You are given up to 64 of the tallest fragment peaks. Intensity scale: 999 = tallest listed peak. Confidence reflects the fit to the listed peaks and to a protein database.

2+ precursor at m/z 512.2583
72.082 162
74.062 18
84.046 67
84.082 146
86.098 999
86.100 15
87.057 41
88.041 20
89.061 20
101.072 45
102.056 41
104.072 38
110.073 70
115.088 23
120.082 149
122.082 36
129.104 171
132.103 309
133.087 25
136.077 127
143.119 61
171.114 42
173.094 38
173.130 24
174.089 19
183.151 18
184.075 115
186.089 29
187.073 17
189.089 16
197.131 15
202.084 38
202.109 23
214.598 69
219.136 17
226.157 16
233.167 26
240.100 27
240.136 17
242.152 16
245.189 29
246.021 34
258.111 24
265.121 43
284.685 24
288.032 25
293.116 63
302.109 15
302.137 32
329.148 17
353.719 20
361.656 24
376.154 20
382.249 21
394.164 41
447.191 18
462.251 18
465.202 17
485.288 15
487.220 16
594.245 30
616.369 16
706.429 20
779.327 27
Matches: {"YETAEQGLL": "almost certain"}
Elemental formula: C45H70N10O17
Theoretical neutral mass: 1022.4920 Da
Bonds covered: 6 of 8
Measured neutral mass: 1022.502 Da
Ions assigned:
72.082 162 ?
74.062 18 immonium T
84.046 67 immonium E-H2O
84.082 146 ?
86.098 999 immonium L/I
86.100 15 ?
87.057 41 ?
88.041 20 ?
89.061 20 ?
101.072 45 immonium Q
102.056 41 immonium E
104.072 38 ?
110.073 70 ?
115.088 23 ?
120.082 149 ?
122.082 36 ?
129.104 171 ?
132.103 309 y1
133.087 25 ?
136.077 127 immonium Y
143.119 61 GL-CO internal
171.114 42 GL internal
173.094 38 TA internal
173.130 24 ?
174.089 19 ?
183.151 18 ?
184.075 115 ?
186.089 29 QG internal
187.073 17 ?
189.089 16 ?
197.131 15 ?
202.084 38 ?
202.109 23 ?
214.598 69 ?
219.136 17 ?
226.157 16 ?
233.167 26 ?
240.100 27 EQ-H2O internal
240.136 17 ?
242.152 16 ?
245.189 29 y2
246.021 34 ?
258.111 24 EQ internal
265.121 43 a2
284.685 24 ?
288.032 25 ?
293.116 63 b2
302.109 15 ?
302.137 32 ETA internal
329.148 17 AEQ internal
353.719 20 ?
361.656 24 ?
376.154 20 b3-H2O
382.249 21 ?
394.164 41 b3
447.191 18 b4-H2O
462.251 18 ?
465.202 17 b4
485.288 15 ?
487.220 16 ?
594.245 30 b5
616.369 16 ?
706.429 20 ?
779.327 27 b7

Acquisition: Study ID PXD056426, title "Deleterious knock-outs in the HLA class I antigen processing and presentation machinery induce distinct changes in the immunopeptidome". Material from Homo sapiens was analysed. Recorded for this sample: strain: HAP1; material: cultured cells; extract: HLA class I immunopeptides (W6/32 immunoprecipitation). No protease step here; the peptides were measured undigested. The mass spectrometer used was Q Exactive HF, with HCD as the fragmentation method.